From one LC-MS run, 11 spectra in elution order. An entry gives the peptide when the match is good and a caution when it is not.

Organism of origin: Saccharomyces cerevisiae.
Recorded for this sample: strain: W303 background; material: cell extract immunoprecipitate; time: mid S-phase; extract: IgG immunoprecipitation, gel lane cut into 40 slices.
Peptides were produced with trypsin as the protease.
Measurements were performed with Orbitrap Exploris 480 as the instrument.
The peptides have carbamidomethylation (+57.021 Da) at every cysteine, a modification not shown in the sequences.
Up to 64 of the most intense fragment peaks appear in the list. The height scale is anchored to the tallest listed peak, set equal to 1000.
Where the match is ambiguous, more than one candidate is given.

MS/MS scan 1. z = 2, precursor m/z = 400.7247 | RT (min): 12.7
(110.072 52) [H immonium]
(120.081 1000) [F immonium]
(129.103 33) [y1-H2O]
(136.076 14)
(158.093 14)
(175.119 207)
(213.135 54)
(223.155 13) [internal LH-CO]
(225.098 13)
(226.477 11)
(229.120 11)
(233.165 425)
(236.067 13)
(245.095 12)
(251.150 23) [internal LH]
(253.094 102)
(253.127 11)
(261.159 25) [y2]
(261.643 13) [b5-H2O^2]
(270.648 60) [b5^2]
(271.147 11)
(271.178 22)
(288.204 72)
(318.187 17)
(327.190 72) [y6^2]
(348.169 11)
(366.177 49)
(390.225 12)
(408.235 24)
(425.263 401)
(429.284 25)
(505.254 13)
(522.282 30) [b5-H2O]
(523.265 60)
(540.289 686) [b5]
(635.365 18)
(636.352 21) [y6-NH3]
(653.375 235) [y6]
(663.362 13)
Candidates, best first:
1. FALHANK (long shot, 15%)
2. FLAHANK (long shot, 15%)
The peaks leave doubt about the order of one residue pair.

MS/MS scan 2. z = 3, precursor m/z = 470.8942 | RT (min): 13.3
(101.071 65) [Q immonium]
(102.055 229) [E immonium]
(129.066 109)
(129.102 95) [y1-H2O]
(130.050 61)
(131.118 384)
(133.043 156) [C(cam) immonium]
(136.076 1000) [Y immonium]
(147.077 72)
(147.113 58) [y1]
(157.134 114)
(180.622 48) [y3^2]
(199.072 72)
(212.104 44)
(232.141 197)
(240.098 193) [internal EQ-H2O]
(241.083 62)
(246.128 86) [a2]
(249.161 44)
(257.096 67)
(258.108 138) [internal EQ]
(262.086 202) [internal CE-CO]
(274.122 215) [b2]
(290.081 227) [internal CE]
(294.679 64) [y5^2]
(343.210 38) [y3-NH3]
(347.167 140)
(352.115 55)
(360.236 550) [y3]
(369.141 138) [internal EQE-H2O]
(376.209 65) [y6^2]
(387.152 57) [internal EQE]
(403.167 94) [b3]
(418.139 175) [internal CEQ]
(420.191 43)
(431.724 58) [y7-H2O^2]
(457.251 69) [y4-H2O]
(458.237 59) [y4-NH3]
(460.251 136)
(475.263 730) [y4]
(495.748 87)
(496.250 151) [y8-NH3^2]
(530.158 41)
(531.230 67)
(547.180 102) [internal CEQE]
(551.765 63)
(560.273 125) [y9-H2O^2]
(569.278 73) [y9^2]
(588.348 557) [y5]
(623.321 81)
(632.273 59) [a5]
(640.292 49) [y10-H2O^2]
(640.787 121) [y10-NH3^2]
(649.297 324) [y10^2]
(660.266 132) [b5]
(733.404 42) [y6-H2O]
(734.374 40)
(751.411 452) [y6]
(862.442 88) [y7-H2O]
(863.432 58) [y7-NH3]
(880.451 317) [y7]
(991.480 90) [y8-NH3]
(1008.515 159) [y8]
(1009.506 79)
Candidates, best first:
1. LCEQEYLDGRK (near certain, 99%)
Share of listed intensity explained: 79%
Protein match: Protein DIA2 (DIA2, Q08496)
Taxon: Saccharomyces cerevisiae

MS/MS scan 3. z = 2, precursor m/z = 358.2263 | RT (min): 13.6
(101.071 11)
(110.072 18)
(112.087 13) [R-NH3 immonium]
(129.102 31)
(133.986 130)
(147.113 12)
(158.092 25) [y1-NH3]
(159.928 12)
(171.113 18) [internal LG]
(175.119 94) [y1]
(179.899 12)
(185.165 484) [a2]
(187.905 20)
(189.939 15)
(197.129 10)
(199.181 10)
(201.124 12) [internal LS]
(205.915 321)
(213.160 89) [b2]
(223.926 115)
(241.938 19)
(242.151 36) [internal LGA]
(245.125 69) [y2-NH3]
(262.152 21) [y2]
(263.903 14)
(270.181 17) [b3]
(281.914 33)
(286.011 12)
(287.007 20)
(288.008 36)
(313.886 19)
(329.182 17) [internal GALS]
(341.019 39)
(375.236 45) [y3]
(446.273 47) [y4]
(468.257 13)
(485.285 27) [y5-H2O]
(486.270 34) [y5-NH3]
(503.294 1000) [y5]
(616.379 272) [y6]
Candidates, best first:
1. VLGALSR (near certain, 99%)
Share of listed intensity explained: 72%
Protein match: ATP-dependent RNA helicase DRS1 (DRS1, P32892)
Taxon: Saccharomyces cerevisiae

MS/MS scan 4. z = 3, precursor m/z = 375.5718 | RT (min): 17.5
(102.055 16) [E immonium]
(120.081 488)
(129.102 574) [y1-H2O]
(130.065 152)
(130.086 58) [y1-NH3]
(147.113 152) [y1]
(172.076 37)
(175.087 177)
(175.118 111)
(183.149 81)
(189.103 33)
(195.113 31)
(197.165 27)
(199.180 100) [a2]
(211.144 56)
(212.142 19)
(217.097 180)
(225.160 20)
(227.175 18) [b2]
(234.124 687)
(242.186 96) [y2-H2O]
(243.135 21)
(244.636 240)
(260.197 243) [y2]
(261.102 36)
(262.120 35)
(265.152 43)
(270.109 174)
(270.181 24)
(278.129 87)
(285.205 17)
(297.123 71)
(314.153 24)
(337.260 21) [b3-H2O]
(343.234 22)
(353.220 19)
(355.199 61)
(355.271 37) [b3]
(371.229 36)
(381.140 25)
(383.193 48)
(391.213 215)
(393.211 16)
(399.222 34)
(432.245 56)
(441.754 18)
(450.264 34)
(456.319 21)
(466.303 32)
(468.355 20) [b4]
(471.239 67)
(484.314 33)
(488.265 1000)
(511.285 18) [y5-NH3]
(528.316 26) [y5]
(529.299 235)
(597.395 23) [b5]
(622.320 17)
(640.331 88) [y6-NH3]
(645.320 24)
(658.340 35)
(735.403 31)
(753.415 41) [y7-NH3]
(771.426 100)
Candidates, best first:
1. LLKLEPGNIK (very likely, 90%)
Share of listed intensity explained: 23%
Protein match: Protein DIA2 (DIA2, Q08496)
Taxon: Saccharomyces cerevisiae

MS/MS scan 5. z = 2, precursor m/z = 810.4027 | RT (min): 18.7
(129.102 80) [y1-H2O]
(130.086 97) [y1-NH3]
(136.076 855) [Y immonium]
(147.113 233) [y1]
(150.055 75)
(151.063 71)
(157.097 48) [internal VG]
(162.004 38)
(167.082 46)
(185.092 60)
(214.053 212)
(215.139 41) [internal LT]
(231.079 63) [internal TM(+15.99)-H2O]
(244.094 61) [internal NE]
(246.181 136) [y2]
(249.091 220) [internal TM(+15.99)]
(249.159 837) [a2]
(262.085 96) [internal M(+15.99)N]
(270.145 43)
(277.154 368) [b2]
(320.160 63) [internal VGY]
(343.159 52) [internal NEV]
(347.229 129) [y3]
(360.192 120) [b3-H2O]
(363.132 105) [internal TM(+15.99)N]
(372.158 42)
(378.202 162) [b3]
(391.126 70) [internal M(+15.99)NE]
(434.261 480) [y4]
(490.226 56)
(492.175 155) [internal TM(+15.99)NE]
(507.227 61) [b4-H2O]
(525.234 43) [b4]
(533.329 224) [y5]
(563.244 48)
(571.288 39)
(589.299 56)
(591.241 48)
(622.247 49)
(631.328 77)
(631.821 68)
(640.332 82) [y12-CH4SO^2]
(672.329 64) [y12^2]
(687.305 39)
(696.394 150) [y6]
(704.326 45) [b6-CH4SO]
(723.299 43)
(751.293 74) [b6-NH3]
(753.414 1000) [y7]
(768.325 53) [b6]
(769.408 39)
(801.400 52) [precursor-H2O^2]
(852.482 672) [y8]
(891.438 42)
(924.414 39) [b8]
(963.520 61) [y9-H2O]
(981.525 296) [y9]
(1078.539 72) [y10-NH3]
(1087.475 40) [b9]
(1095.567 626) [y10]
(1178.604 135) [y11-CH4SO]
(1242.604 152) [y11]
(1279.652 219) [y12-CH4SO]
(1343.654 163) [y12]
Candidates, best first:
1. YLTM(+15.99)NEVGYVSTVK (near certain, 99%)
Share of listed intensity explained: 88%
Protein match: DNA polymerase alpha-binding protein (CTF4, Q01454)
Taxon: Saccharomyces cerevisiae

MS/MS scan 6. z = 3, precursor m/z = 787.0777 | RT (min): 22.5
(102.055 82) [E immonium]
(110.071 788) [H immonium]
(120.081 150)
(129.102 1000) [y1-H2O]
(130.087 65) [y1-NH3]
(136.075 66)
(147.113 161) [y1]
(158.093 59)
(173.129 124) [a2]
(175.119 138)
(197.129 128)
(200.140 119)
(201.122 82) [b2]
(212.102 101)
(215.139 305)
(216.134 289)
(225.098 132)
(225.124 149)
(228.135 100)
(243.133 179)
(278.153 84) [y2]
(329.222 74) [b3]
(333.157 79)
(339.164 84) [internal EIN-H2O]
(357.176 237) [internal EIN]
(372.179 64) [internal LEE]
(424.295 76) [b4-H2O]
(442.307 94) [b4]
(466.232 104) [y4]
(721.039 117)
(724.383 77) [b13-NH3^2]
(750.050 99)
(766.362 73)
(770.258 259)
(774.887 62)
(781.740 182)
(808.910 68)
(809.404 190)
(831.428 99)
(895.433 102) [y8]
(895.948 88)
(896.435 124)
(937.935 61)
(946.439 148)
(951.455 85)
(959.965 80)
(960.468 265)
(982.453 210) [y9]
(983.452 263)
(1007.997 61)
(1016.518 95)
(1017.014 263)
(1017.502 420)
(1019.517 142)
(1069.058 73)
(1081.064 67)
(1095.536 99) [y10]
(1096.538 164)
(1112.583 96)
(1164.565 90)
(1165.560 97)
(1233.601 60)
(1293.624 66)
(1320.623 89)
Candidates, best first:
1. LSKLEEINLSHLSSLNDSTMK (very likely, 90%)
Share of listed intensity explained: 37%
Protein match: Protein DIA2 (DIA2, Q08496)
Taxon: Saccharomyces cerevisiae

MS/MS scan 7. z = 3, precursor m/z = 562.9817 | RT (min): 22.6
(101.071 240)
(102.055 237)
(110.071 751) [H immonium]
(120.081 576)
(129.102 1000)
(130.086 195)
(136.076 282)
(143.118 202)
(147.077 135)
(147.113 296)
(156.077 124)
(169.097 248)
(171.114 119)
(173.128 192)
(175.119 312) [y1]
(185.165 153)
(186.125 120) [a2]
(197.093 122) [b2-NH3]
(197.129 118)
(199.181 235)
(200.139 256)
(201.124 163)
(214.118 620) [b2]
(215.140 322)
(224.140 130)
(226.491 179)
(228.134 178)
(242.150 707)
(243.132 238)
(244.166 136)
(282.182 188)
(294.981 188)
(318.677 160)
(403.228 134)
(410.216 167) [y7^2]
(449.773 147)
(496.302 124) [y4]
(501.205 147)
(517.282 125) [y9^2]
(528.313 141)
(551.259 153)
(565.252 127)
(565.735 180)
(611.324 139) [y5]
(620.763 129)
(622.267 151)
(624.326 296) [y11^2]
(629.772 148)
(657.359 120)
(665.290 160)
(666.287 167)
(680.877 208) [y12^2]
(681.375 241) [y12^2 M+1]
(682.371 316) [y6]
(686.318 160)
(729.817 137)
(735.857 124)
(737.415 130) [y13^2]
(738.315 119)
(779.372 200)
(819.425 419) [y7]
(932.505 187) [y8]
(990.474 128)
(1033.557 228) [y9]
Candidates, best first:
1. VNILDVTLHADAIHR (near certain, 99%)
Share of listed intensity explained: 31%
Protein match: Elongation factor 2 (EFT1, P32324)
Taxon: Saccharomyces cerevisiae

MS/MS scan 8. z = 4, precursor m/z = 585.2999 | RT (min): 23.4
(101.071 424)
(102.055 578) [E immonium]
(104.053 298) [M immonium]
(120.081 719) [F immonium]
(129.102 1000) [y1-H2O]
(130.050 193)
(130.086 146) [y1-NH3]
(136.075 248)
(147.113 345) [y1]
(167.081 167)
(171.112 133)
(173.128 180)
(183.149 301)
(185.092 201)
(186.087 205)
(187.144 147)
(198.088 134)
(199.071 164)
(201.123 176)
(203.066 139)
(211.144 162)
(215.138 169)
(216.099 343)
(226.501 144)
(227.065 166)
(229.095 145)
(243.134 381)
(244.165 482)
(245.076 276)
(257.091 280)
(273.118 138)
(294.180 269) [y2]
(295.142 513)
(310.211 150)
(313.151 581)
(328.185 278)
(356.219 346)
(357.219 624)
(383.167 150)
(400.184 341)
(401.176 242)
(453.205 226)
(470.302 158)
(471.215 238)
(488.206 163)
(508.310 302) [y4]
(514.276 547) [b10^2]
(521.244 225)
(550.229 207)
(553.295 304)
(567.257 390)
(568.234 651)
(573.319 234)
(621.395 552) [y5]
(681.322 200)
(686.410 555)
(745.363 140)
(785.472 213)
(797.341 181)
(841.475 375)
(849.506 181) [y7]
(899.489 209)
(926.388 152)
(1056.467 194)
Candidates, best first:
1. KATKPEVASDMSDEDIITIFK (very likely, 90%)
Share of listed intensity explained: 26%
Protein match: Cell division control protein 53 (CDC53, Q12018)
Taxon: Saccharomyces cerevisiae

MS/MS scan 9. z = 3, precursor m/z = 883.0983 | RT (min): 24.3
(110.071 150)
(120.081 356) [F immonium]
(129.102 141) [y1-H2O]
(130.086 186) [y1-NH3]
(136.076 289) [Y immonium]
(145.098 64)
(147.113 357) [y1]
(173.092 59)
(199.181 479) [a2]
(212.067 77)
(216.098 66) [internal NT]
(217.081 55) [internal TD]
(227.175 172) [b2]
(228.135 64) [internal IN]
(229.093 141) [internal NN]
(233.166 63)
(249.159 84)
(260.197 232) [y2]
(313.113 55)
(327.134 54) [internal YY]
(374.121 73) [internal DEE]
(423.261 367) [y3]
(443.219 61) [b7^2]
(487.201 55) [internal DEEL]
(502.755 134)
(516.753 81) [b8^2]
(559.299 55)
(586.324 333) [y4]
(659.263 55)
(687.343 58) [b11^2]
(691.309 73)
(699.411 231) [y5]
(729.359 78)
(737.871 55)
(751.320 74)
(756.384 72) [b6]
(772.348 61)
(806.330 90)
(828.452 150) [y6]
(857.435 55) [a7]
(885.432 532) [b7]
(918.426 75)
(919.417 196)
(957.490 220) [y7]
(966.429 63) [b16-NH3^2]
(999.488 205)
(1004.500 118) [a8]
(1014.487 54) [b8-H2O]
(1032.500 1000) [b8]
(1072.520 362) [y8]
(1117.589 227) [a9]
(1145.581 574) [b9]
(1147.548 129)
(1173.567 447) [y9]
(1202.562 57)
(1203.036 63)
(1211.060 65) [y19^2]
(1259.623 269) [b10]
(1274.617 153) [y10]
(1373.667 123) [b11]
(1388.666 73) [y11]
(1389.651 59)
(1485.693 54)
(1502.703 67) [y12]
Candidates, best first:
1. ILDEREEFINNTTDEELYYIK (near certain, 99%)
Share of listed intensity explained: 80%
Protein match: DNA replication licensing factor MCM4 (MCM4, P30665)
Taxon: Saccharomyces cerevisiae

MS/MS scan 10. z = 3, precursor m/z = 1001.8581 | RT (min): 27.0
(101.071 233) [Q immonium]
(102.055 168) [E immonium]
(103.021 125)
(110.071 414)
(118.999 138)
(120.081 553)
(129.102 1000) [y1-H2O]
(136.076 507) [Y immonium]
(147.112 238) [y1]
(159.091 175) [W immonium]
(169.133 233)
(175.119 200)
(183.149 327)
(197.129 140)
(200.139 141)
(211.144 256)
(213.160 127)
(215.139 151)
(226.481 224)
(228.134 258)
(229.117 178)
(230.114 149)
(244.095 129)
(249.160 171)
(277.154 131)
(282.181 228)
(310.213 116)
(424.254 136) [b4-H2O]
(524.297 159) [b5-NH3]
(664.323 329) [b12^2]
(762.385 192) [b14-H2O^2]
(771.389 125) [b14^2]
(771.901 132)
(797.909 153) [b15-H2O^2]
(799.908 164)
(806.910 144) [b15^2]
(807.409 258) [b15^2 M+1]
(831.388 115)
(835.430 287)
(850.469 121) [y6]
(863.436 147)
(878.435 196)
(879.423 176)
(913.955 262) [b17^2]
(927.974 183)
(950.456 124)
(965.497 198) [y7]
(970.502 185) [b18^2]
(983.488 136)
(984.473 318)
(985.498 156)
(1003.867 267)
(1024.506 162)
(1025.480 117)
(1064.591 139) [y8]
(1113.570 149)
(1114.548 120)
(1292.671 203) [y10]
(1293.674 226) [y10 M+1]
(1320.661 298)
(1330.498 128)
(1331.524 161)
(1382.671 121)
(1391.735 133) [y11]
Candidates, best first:
1. KIAEVDREGAEELTAVDIVDWYLLQK (very likely, 90%)
Share of listed intensity explained: 40%
Protein match: DNA replication licensing factor MCM6 (MCM6, P53091)
Taxon: Saccharomyces cerevisiae

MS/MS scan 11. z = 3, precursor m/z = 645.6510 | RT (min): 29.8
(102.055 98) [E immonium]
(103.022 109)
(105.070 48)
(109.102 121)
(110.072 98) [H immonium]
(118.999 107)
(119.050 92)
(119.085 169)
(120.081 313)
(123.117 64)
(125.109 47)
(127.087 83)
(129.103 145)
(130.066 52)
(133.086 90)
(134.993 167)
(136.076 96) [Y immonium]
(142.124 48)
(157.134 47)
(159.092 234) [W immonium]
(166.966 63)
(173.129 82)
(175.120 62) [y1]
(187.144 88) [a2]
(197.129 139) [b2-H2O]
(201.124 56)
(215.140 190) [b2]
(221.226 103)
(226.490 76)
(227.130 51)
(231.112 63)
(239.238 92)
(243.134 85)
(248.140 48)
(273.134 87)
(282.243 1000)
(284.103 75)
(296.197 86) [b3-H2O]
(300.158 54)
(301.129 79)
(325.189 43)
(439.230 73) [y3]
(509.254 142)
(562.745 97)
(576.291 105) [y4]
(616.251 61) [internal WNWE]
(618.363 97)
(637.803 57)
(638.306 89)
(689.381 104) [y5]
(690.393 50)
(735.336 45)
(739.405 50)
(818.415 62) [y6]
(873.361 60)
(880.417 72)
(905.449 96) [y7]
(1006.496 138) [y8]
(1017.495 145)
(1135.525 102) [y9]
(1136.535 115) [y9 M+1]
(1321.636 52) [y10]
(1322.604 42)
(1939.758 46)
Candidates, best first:
1. LTVWNWETSEIHYTR (near certain, 99%)
Share of listed intensity explained: 30%
Protein match: DNA polymerase alpha-binding protein (CTF4, Q01454)
Taxon: Saccharomyces cerevisiae